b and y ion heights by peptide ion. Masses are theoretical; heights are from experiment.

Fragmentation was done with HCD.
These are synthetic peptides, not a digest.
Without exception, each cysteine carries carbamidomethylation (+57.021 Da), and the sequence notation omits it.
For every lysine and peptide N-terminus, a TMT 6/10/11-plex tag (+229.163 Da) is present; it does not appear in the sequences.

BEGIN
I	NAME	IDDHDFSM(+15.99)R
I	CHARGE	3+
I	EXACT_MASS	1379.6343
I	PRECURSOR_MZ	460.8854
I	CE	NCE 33
#m/z	int %	ion
175.119	13	y1
322.154	1	y2
343.254	5	b1
355.687	45	b4 2+
404.674	10	y6 2+
409.186	12	y3
413.201	100	b5 2+
458.281	51	b2
462.187	11	y7 2+
486.735	8	b6 2+
519.701	1	y8 2+
530.251	4	b7 2+
556.255	16	y4
573.308	79	b3
671.282	14	y5
710.367	2	b4
825.394	1	b5
END

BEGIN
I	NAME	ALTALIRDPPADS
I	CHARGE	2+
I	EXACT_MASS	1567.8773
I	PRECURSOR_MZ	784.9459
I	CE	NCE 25
#m/z	int %	ion
301.207	7	b1
389.167	2	y4
414.291	7	b2
484.826	4	b7 2+
486.219	48	y5
515.339	4	b3
542.340	49	b8 2+
586.376	3	b4
590.866	2	b9 2+
601.246	2	y6
674.911	6	b11 2+
699.460	4	b5
732.425	100	b12 2+
757.348	3	y7
812.544	3	b6
870.432	2	y8
968.645	1	b7
983.516	1	y9
1054.553	2	y10
1083.672	20	b8
1155.600	3	y11
1268.684	2	y12
END

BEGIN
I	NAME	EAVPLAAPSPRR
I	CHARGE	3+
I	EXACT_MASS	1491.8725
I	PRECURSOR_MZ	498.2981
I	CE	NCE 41
#m/z	int %	ion
175.119	20	y1
214.640	2	y3 2+
306.682	12	y5 2+
331.220	2	y2
342.201	5	y6 2+
359.213	10	b1
377.720	2	y7 2+
428.273	3	y3
430.250	38	b2
482.788	6	y9 2+
515.305	3	y4
529.318	100	b3
612.358	16	y5
626.371	4	b4
683.395	5	y6
739.455	17	b5
754.432	6	y7
810.492	6	b6
867.516	2	y8
881.529	2	b7
964.569	5	y9
END

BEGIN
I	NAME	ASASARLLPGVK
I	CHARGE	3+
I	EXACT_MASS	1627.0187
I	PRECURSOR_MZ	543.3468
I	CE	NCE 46
#m/z	int %	ion
301.207	21	b1
315.213	8	y4 2+
376.276	56	y1
387.227	42	b6 2+
388.239	23	b2
443.769	6	b7 2+
459.276	30	b3
475.344	12	y2
500.311	4	b8 2+
506.347	1	y7 2+
532.366	44	y3
541.866	1	y8 2+
546.308	49	b4
548.837	2	b9 2+
577.348	6	b10 2+
585.382	3	y9 2+
617.346	26	b5
620.901	2	y10 2+
626.882	2	b11 2+
629.418	100	y4
664.417	4	y11 2+
742.502	10	y5
773.447	3	b6
855.586	4	y6
886.531	2	b7
999.615	3	b8
1153.689	2	b10
END

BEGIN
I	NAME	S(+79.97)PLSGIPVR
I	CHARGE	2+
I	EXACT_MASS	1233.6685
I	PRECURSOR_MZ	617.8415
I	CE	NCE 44
#m/z	int %	ion
175.119	100	y1
274.187	3	y2
371.240	46	y3
397.169	39	b1
484.324	5	y4
541.346	19	y5
607.305	5	b3
628.378	29	y6
741.462	13	y7
751.359	3	b5
838.515	61	y8
864.443	4	b6
END

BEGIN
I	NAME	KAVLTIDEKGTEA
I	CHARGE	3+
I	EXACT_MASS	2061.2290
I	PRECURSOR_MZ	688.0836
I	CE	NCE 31
#m/z	int %	ion
219.098	5	y2
294.218	11	b1 2+
329.736	23	b2 2+
377.167	2	y4
379.270	100	b3 2+
435.812	87	b4 2+
486.336	95	b5 2+
489.751	2	y7 2+
542.878	49	b6 2+
546.293	3	y8 2+
587.428	3	b1
596.817	2	y9 2+
600.392	98	b7 2+
653.359	3	y10 2+
664.913	26	b8 2+
734.425	18	y5
757.534	7	b3
843.542	7	b9 2+
863.467	23	y6
870.618	5	b4
872.053	3	b10 2+
922.577	3	b11 2+
971.665	3	b5
978.494	31	y7
1091.578	11	y8
1192.626	16	y9
1199.776	2	b7
1305.710	10	y10
END

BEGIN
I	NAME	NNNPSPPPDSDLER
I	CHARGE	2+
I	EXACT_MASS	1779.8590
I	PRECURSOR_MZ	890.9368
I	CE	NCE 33
#m/z	int %	ion
175.119	47	y1
344.213	29	b1
417.246	71	y3
458.256	35	b2
572.299	100	b3
619.305	100	y5
669.352	12	b4
756.384	94	b5
831.384	6	y7
928.437	12	y8
1025.490	53	y9
1112.522	6	y10
1162.569	24	b9
1209.575	41	y11
1323.618	6	y12
1364.628	12	b11
END

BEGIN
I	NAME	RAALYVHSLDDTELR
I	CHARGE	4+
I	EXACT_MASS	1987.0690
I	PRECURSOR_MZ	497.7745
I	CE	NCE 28
#m/z	int %	ion
175.119	29	y1
193.639	4	b1 2+
288.203	39	y2
321.218	4	b4 2+
347.545	63	b7 3+
376.556	67	b8 3+
402.750	20	b5 2+
414.250	10	b9 3+
431.219	2	y7 2+
452.284	100	b6 2+
452.593	49	b10 3+
457.308	2	b2
474.735	4	y8 2+
490.935	37	b11 3+
518.293	29	y4
520.814	49	b7 2+
524.617	8	b12 3+
564.330	20	b8 2+
567.632	12	b13 3+
633.320	24	y5
748.347	57	y6
804.493	4	b5
861.431	16	y7
903.561	6	b6
948.463	12	y8
END

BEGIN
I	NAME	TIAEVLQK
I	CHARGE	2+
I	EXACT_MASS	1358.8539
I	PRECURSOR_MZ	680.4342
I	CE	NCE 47
#m/z	int %	ion
331.218	100	b1
376.276	44	y1
444.302	48	b2
504.334	26	y2
515.339	47	b3
617.418	22	y3
644.382	86	b4
716.487	8	y4
743.450	24	b5
845.529	4	y5
856.534	6	b6
916.567	5	y6
984.593	1	b7
1029.651	1	y7
END

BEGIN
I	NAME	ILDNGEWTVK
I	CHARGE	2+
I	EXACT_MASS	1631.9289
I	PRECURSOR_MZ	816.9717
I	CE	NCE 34
#m/z	int %	ion
343.254	92	b1
376.276	100	y1
456.338	33	b2
475.344	33	y2
571.365	100	b3
576.392	33	y3
685.408	17	b4
742.430	8	b5
762.471	33	y4
871.472	25	b6
948.535	8	y6
1057.552	8	b7
1062.578	25	y7
1177.605	8	y8
1290.689	8	y9
END